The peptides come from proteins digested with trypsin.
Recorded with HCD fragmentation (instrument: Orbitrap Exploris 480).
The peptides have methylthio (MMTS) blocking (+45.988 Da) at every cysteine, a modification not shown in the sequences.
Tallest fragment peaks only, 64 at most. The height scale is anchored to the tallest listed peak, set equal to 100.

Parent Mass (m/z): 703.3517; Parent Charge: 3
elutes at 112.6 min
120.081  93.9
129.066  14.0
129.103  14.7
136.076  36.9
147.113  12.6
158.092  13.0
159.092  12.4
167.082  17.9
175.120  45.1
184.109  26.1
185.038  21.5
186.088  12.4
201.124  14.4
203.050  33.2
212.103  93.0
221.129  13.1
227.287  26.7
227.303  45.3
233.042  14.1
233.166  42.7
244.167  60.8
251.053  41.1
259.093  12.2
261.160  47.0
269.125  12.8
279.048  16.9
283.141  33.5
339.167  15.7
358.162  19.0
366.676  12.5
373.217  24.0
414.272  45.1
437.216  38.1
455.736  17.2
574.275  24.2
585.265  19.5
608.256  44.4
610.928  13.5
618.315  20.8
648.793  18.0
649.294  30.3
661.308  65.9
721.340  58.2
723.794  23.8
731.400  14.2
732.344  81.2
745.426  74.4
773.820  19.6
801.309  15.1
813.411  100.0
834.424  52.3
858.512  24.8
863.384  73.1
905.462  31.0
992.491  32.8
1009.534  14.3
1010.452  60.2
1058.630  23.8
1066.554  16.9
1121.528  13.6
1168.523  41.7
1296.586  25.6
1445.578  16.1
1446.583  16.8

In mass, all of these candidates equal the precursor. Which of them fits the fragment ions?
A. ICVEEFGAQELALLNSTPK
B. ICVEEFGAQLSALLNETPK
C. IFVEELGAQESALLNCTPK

C fits best. The number of matched b and y ions is 2 for A, 2 for B and 11 for C.

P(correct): 99%
Peaks accounted for: 120.081 = immonium F | 244.167 = y(2)+ | 721.340 = y(6)+ | 834.424 = y(7)+ | 261.160 = b(2)+ | 608.256 = y(5)+ | 233.166 = a(2)+ | 992.491 = y(9)+ | 905.462 = y(8)+ | 618.315 = b(5)+ | 358.162 = internal VEE | 129.103 = y(1)-H2O+ | 731.400 = b(6)+ | 1121.528 = y(10)+ | 147.113 = y(1)+